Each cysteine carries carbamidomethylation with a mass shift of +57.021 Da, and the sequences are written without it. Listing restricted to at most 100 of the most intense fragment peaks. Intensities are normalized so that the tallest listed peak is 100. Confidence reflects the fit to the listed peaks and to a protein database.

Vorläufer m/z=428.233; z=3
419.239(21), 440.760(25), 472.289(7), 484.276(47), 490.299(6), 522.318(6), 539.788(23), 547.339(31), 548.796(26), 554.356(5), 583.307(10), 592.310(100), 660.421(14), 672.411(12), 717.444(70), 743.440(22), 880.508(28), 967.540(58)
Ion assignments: y3 +FPR (419.239), y4 +K (547.339), y5 +L (660.421), y6 +G (717.444), y7 +Y (880.508), y7^2 (440.760), y8 +S (967.540), y8^2 (484.276), y9^2 +E (548.796), y10^2 +S (592.310), y9-H2O^2 (539.788), y10-H2O^2 (583.307)
Possible sequences:
* VSESYGLKFPR, secure
PTMs: none; Chemical formula: C59H91N15O17; Theoretical neutral mass: 1281.6717 Da; Explained intensity: 89%; Residues the ladder does not order: F9-R11

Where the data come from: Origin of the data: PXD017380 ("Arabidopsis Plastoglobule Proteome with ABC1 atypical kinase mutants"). Species sampled: Arabidopsis thaliana. Proteolysis: trypsin. Instrument = Q Exactive.